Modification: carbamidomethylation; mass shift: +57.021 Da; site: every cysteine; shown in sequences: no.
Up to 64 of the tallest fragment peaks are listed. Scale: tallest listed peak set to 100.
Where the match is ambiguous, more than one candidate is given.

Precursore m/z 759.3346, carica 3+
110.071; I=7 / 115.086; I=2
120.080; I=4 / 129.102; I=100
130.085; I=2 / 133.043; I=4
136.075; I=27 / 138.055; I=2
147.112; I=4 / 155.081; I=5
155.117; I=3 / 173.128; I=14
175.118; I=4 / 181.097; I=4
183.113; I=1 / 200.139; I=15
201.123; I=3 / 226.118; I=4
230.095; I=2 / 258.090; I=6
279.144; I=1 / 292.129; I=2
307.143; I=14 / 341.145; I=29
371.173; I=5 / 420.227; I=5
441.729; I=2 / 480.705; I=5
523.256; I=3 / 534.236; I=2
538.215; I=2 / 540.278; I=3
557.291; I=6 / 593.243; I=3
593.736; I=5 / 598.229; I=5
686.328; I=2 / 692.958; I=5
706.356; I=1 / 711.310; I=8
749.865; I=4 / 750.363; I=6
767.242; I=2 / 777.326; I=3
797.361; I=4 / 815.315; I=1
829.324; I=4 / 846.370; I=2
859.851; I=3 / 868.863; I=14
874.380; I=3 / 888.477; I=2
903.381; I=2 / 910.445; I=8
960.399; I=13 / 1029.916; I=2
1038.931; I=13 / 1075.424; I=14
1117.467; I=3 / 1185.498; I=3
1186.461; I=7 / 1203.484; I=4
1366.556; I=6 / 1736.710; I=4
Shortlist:
1) AKPGADPCLYQN[Deamidated]GGCEHICK - 99%
Modified residues: deamidation on N12
Molecular formula: C94H146N28O32S3
Explained intensity: 84%
Protein: Pro-epidermal growth factor (EGF, P01133)
Protein positions: 738-757
Marked peaks: 110.071 is Imm-H, 129.102 is y1-H2O, 130.085 is y1-NH3, 133.043 is Imm-C(cam), 136.075 is Imm-Y, 147.112 is y1, 155.081 is int(PG), 183.113 is b2-NH3, 200.139 is b2, 226.118 is int(PGA), 230.095 is int(PC-CO), 258.090 is int(PC), 279.144 is y4++, 292.129 is int(YQ), 307.143 is y2, 341.145 is int(PGAD), 371.173 is int(PCL), 420.227 is y3, 480.705 is y8++, 523.256 is b6-NH3, 534.236 is int(PCLY), 538.215 is y9++, 540.278 is b6, 557.291 is y4, 593.243 is y10-H2O++, 593.736 is y10-NH3++, 598.229 is int(PGADPC), 686.328 is y5, 692.958 is y18+++, 777.326 is int(PCLYQN[Deamidated]), 797.361 is b8, 829.324 is y6-NH3, 859.851 is y14-H2O++, 868.863 is y14++, 903.381 is y7, 910.445 is b9, 960.399 is y8, 1029.916 is y18-H2O++, 1038.931 is y18++, 1075.424 is y9, 1186.461 is y10-NH3, 1203.484 is y10, 1366.556 is y11, 1736.710 is y14

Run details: The sample was prepared from Homo sapiens. Conditions of this sample: material: urine; clinical group: healthy; extract: protein fraction (ultrafiltration retentate, digested); fraction: fraction 7-9; method: LC-MS/MS, Q Exactive. The peptide ions were fragmented by HCD.